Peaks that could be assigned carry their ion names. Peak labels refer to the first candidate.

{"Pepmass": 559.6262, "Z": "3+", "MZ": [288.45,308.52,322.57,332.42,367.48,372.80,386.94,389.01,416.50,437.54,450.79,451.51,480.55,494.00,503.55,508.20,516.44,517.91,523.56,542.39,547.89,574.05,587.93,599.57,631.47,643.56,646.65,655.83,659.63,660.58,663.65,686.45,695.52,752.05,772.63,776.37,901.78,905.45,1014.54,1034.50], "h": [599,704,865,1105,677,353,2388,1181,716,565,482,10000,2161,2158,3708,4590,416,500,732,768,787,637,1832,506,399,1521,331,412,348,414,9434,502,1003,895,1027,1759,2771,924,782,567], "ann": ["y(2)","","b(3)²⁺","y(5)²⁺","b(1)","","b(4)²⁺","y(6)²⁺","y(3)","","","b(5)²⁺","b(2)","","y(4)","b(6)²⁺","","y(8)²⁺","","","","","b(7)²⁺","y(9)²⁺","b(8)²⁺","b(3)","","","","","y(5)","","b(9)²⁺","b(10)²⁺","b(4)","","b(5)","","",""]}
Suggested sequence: [+229.1629]-HIYEEIC[+57.0215]SQLR 99%
Modifications: a TMT 6/10/11-plex tag on the N-terminus and carbamidomethylation on C7
Calculated monoisotopic mass: 1675.8555 Da
Mass error: +0.8 ppm
Explained intensity: 78%
Cleavages seen: 10 of 10
From protein: Exportin-1 (CRM1, P30822)
Protein positions: 418-428
Protein's organism: Saccharomyces cerevisiae
Stretches of unproven order: none

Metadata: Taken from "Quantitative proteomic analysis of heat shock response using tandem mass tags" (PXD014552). The sample derives from Saccharomyces cerevisiae. Reduction (TCEP), alkylation (iodoacetamide), chloroform-methanol cleanup, trypsin digestion, Sep-Pak desalting, TMT 2-plex labelling, basic-pH C18 fractionation into super-fractions, nano-LC C18 on Orbitrap Fusion/Lumos with CID MS2 ion trap and SPS-HCD MS3 (multinotch). The fragment scans are low resolution (about ±0.5 m/z).